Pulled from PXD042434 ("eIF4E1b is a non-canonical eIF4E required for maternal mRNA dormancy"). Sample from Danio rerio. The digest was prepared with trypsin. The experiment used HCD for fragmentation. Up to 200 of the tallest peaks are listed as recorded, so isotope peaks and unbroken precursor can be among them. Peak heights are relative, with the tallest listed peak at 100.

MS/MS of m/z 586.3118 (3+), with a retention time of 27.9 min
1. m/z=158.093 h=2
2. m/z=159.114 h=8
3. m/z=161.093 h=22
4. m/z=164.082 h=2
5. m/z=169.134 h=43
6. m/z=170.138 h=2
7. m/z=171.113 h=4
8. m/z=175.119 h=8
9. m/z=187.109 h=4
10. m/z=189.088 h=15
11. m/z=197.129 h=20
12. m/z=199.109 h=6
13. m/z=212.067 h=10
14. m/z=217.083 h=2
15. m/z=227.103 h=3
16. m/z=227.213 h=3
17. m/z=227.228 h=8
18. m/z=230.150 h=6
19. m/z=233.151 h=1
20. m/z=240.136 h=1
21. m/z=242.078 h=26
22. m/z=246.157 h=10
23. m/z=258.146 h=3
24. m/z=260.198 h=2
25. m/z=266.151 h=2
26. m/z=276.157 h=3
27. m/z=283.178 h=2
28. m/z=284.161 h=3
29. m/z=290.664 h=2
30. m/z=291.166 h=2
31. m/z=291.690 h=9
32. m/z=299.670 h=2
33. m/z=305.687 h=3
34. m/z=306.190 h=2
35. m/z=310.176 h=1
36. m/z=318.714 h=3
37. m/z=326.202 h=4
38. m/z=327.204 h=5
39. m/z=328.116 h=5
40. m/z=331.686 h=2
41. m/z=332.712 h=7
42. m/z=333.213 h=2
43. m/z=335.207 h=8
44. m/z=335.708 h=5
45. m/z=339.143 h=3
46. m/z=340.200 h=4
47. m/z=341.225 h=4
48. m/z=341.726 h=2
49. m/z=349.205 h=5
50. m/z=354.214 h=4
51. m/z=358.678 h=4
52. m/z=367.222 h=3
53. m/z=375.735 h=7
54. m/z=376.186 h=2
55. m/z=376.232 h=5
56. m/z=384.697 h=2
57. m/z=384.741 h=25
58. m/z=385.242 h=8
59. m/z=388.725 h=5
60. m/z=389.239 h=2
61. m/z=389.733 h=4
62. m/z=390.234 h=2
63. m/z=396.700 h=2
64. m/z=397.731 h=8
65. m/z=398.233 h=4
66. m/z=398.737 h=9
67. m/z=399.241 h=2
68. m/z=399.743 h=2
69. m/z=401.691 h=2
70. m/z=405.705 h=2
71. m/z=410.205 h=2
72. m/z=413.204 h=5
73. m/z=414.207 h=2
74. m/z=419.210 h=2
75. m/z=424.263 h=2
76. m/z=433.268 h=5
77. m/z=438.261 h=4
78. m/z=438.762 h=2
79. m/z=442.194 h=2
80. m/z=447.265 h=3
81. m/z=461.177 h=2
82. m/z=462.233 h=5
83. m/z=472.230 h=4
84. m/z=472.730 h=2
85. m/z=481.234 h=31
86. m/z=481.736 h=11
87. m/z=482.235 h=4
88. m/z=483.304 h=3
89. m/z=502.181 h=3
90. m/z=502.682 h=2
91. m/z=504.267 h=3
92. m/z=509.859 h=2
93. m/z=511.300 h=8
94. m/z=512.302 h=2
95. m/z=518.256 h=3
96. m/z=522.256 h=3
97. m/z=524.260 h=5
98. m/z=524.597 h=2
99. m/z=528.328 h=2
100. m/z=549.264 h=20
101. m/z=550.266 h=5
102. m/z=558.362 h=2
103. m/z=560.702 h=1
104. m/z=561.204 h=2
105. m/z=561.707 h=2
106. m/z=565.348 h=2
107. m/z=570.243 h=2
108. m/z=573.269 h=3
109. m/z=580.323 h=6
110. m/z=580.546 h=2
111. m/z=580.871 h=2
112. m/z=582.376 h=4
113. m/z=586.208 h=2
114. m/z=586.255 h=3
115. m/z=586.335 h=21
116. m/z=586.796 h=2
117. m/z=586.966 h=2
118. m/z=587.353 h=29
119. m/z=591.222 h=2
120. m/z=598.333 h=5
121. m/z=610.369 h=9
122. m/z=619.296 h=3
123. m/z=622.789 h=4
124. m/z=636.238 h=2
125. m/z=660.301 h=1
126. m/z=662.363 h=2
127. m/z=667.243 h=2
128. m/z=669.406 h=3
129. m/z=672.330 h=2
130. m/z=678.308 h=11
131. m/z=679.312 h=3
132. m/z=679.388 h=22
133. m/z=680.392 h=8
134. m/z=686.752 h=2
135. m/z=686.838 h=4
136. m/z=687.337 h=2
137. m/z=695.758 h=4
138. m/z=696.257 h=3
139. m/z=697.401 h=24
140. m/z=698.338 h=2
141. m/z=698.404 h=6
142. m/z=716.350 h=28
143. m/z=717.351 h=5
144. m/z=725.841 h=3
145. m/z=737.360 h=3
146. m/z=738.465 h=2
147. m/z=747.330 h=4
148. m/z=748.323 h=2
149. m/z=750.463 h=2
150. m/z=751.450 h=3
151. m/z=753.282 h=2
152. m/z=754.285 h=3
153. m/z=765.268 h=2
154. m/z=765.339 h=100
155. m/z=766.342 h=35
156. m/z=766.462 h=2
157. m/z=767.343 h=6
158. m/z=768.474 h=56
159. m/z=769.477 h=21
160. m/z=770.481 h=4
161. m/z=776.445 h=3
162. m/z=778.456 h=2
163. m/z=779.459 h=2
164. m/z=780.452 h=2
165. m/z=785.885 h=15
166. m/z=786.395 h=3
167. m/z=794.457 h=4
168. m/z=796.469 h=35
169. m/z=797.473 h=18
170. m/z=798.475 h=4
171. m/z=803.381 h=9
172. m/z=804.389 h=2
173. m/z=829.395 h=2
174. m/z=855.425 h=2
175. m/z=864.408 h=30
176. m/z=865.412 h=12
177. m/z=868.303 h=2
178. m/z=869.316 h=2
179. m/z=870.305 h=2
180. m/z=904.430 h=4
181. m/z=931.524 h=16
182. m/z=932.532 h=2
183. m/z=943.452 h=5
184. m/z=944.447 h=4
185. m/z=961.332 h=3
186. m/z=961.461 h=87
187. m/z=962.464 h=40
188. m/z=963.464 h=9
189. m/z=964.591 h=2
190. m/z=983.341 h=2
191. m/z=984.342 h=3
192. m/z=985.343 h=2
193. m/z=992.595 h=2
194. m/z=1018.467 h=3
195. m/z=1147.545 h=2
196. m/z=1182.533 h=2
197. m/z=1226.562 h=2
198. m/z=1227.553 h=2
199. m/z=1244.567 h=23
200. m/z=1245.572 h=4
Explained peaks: 175.119 (y1), 246.157 (y2), 462.233 (y4), 549.264 (y5), 678.308 (y6), 765.339 (y7), 864.408 (y8), 961.461 (y9), 481.234 (y9++), 511.300 (b4), 610.369 (b5), 305.687 (b5++), 697.401 (b6), 349.205 (b6++), 796.469 (b7), 398.737 (b7++), 447.265 (b8++), 992.595 (b9), 158.093 (y1-NH3), 660.301 (y6-H2O), 747.330 (y7-H2O), 943.452 (y9-H2O), 472.230 (y9-H2O++), 522.256 (y10-NH3++), 679.388 (b6-H2O), 340.200 (b6-H2O++), 778.456 (b7-H2O), 438.261 (b8-H2O++), 483.304 (a4), 582.376 (a5), 669.406 (a6), 768.474 (a7), 964.591 (a9), 159.114 (VS-CO internal), 169.134 (VP-CO internal), 187.109 (VS internal), 197.129 (VP internal), 199.109 (PE-CO internal), 217.083 (SE internal), 227.103 (PE internal), 266.151 (SVP-H2O internal), 284.161 (SVP internal), 413.204 (PEVS internal), 170.138 (VP-CO internal M+1), 306.190 (b5++ M+1), 399.241 (b7++ M+1), 399.743 (b7++ M+2), 414.207 (PEVS internal M+1), 438.762 (b8-H2O++ M+1), 472.730 (y9-H2O++ M+1), 481.736 (y9++ M+1), 482.235 (y9++ M+2), 512.302 (b4 M+1), 550.266 (y5 M+1), 679.312 (y6 M+1), 680.392 (b6-H2O M+1), 698.404 (b6 M+1), 766.342 (y7 M+1), 767.343 (y7 M+2), 769.477 (a7 M+1), 770.481 (a7 M+2), 779.459 (b7-H2O M+1), 797.473 (b7 M+1), 798.475 (b7 M+2), 865.412 (y8 M+1), 944.447 (y9-H2O M+1), 962.464 (y9 M+1), 963.464 (y9 M+2)
Possible peptides:
1. RKPEVSVPVSESSEAR [0.99]
Modified residues: none; Precursor error: +1.2 ppm; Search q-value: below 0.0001; From protein: ADP-ribosylation factor GTPase-activating protein 2 (arfgap2, A0A8M2B5S0); Residues: 437-452; Protein's organism: Danio rerio; Precursor neutral mass: 1755.914 Da; Stretches of unproven order: R1-E4, S13-E14
Probably co-isolated: TSPTKPENTSPDDLEK, charge 3, m/z 586.95; its peaks: 189.088 (b2), 276.157 (y2), 389.239 (y3), 504.267 (y4), 619.296 (y5), 716.350 (y6), 803.381 (y7), 855.425 (b8), 904.430 (y8), 1018.467 (y9), 1244.567 (y11)